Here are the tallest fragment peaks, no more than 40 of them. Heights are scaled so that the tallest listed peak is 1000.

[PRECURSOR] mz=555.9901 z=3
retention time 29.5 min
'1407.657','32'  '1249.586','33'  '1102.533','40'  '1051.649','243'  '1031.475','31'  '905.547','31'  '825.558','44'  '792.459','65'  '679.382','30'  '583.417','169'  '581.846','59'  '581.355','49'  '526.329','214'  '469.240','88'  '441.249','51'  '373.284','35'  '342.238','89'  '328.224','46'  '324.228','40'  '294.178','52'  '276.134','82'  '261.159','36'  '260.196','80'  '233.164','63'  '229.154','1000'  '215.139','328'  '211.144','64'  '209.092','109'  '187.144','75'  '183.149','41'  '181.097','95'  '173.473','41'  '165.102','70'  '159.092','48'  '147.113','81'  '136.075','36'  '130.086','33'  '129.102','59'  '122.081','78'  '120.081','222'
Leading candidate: EPIFQPEK(+114.04)PIILK
Match confidence: 0.99
Formula: C79H128N18O21 | Explained intensity: 41% | Cleavages seen: 6 of 12 | Protein match: Cytochrome P450 3A25 (Cyp3a25, O09158) | Protein's organism: Mus musculus | Neutral mass: 1664.948 Da | Stretches of unproven order: E1-Q5, P6-E7, P9-I10
What each peak is:
mz,ion
120.081,imm(F)
129.102,y1-H2O
130.086,y1-NH3
147.113,y1
187.144,y3^2
209.092,b2-H2O
260.196,y2
324.228,internal PII
373.284,y3
469.240,b4-H2O
526.329,y8^2
581.355,y9-H2O^2
581.846,y9-NH3^2
583.417,y5
792.459,internal PEK(+114.04)PII
825.558,y6
1051.649,y8

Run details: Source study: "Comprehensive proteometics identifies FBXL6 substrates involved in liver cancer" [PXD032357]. The sample was taken from Mus musculus. Recorded for this sample: material: liver tissue; health: normal tissue. Digestion protease: trypsin. The mass spectrometer used was Orbitrap Fusion, with HCD as the fragmentation method.